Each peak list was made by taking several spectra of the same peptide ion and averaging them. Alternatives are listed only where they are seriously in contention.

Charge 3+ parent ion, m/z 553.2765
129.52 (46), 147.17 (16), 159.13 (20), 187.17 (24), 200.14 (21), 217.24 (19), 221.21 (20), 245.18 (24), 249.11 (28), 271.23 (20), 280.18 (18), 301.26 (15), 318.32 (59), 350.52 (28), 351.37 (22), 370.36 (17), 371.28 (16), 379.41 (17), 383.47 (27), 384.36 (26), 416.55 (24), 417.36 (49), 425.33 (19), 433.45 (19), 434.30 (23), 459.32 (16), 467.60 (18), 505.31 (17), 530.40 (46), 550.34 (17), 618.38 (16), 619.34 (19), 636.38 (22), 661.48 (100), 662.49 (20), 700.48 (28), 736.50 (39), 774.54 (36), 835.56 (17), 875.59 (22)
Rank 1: QHANANM[+15.9949]TIMLVGNK (secure, 99%)
Elemental formula: C68H116N22O22S2 | Monoisotopic mass: 1656.8076 Da | Intensity explained: 44%
What each peak is: 147.17: y1 | 301.26: y3-NH3 | 318.32: y3 | 383.47: b7-H2O++ | 417.36: y4 | 505.31: b5-NH3 | 530.40: y5 | 618.38: b6-H2O | 619.34: b6-NH3 | 636.38: b6 | 661.48: y6 | 662.49: y6 iso1 | 774.54: y7 | 875.59: y8

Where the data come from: organism=Zea mays. Fragmentation mode: HCD. Fragment m/z values are accurate only to about 0.5.